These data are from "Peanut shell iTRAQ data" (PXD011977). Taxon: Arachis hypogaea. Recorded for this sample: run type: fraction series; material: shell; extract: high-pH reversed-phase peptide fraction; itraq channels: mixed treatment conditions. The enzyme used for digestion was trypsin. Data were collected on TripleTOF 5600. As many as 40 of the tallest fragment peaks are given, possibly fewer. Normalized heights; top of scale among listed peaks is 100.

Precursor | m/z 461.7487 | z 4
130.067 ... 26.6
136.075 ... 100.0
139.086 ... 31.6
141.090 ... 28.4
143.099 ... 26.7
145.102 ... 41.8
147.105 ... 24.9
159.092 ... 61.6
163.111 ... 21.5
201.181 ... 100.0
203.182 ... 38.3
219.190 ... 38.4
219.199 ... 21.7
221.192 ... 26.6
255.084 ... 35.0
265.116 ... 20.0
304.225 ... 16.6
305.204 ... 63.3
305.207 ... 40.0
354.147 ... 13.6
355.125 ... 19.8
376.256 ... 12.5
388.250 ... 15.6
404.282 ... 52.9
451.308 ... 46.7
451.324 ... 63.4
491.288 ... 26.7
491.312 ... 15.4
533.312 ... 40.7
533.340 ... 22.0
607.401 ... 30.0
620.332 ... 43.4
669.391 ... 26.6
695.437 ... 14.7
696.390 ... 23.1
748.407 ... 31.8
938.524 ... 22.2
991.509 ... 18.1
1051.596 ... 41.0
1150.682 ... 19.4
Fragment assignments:
451.32  y1 +K[+304.2054]
669.39  y3 +SM
491.29  b1 +[+304.2054]-W
620.33  b2 +E
748.41  b3 +Q
159.09  immonium W
Candidate peptides:
1. [+304.2054]-WEQDQIASMK[+304.2054] - probable
Chemical formula: C67[13C]14H130N20[15N]2O24S; Explained intensity: 19%; Cleavages seen: 5 of 9; Organism: Arachis hypogaea; Neutral mass: 1842.966 Da